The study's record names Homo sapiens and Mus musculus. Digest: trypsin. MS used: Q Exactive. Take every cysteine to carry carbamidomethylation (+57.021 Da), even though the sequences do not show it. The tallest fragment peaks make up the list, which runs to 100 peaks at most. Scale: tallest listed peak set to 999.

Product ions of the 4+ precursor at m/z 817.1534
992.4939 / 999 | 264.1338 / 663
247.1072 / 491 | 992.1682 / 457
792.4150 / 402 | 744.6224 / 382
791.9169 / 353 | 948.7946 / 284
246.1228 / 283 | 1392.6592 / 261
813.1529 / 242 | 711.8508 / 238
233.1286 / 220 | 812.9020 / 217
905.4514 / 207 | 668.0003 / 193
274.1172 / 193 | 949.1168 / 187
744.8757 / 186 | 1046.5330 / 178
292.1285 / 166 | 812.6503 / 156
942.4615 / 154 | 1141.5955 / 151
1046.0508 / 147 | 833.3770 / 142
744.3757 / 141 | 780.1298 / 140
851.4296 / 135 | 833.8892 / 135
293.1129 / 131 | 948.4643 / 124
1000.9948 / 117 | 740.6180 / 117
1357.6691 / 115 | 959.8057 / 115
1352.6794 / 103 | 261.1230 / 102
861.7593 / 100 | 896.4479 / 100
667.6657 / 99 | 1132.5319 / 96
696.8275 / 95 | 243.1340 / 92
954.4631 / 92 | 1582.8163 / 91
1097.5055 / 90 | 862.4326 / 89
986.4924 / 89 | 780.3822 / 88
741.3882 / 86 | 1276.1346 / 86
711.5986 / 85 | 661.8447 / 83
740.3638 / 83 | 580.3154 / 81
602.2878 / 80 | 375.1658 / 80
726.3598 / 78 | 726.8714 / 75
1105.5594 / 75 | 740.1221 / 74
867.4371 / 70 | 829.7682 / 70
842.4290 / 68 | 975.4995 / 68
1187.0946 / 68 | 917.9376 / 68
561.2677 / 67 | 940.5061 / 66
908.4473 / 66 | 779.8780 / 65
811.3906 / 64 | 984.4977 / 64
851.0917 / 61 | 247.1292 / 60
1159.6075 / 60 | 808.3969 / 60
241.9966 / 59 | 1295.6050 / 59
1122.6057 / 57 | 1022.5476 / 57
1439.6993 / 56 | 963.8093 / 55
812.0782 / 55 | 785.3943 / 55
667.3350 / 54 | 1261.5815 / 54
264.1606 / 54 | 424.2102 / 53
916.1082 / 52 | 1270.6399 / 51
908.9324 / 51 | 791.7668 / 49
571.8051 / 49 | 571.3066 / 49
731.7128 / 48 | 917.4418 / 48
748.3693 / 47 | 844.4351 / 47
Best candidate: QYPYNNLYLERGGDPSKEPERVVHYEI
Match confidence: 0.99
Molecular formula: C147H217N39O46
Precursor error: +0.2 ppm
Bonds covered: 12 of 26
Measured neutral mass: 3264.584 Da
Matched peaks: 424.2102 y3, 561.2677 y4, 1141.5955 y9, 571.3066 y9 2+, 1270.6399 y10, 1582.8163 y13, 791.9169 y13 2+, 984.4977 y17 2+, 1105.5594 y19 2+, 1187.0946 y20 2+, 867.4371 y22 3+, 1357.6691 y23 2+, 905.4514 y23 3+, 959.8057 y24 3+, 992.1682 y25 3+, 744.3757 y25 4+, 292.1285 b2, 243.1340 y2-H2O, 741.3882 y6-H2O, 975.4995 y17-H2O 2+, 274.1172 b2-H2O, 833.3770 b14-H2O 2+, 833.8892 b14-NH3 2+, 264.1338 a2, 812.6503 precursor-H2O 4+, 812.9020 precursor-NH3 4+, 375.1658 int(PYN), 602.2878 int(PYNNL), 571.8051 y9 2+ M+1, 744.6224 y25 4+ M+1, 744.8757 y25 4+ M+2, 792.4150 y13 2+ M+1, 813.1529 precursor-NH3 4+ M+1, 992.4939 y25 3+ M+1